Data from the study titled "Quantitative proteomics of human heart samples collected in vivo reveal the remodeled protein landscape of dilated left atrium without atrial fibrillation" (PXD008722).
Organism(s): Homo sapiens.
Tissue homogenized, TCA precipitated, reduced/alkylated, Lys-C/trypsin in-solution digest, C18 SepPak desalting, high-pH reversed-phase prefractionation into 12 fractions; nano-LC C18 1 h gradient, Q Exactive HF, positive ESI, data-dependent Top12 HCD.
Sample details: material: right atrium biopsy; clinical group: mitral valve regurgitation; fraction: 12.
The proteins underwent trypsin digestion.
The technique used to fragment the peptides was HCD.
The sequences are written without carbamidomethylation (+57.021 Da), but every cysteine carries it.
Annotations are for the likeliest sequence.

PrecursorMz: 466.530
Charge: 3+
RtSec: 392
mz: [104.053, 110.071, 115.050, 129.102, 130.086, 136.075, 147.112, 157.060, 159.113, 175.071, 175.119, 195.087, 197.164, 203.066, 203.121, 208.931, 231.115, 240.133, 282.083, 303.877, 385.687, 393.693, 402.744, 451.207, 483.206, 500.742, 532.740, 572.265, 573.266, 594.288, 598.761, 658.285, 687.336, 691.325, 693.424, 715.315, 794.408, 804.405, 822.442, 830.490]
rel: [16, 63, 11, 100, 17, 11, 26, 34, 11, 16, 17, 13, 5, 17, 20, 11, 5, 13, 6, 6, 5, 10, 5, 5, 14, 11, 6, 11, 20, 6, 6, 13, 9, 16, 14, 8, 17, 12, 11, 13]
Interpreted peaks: [(147.112, "y1 +K"), (687.336, "y5"), (483.206, "y7++ +MM[+15.9949]"), (532.740, "y8++ +V"), (203.066, "b2 +SD"), (129.102, "y1-H2O"), (130.086, "y1-NH3"), (451.207, "y7-CH4SO++"), (500.742, "y8-CH4SO++"), (175.071, "a2"), (104.053, "Imm-M"), (110.071, "Imm-H")]
Putative IDs:
  SDMVMM[+15.9949]HEHHK - 55%
  SDMVM[+15.9949]MHEHHK - 40%
Localization is not certain.
Species: Homo sapiens